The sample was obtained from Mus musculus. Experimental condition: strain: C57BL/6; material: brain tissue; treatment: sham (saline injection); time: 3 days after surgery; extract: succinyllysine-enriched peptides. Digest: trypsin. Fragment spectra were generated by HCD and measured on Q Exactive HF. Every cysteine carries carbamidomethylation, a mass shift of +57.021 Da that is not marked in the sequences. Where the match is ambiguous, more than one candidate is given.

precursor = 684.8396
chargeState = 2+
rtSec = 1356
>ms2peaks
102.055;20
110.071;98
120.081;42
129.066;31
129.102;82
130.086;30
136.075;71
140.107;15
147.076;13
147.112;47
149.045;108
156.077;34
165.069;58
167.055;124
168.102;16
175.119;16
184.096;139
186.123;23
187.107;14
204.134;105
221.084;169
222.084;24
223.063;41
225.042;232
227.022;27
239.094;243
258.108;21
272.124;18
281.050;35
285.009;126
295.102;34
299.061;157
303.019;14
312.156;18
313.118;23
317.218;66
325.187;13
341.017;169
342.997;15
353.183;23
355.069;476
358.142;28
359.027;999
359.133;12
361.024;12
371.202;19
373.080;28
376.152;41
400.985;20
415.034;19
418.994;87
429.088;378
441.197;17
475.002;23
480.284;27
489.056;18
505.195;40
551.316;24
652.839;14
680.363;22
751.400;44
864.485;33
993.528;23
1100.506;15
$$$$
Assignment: M(+15.99)K(+100.02)EIAEAYLGK
Estimated confidence: 90%
PTMs: oxidation on M1 and succinylation on K2
Intensity explained: 16%
Protein match: Heat shock cognate 71 kDa protein (Hspa8, P63017)
Taxon: Mus musculus
Measured neutral mass: 1367.665 Da
Marked peaks:
imm(E): 102.055
y1-H2O: 129.102
y1-NH3: 130.086
imm(Y): 136.075
y1: 147.112
y2-H2O: 186.123
y2-NH3: 187.107
y2: 204.134
b2-CH4SO: 312.156
y3: 317.218
b2-H2O: 358.142
b2: 376.152
b3-CH4SO: 441.197
y4: 480.284
b3: 505.195
y5: 551.316
precursor-CH4SO 2+: 652.839
y6: 680.363
y7: 751.400
y8: 864.485
y9: 993.528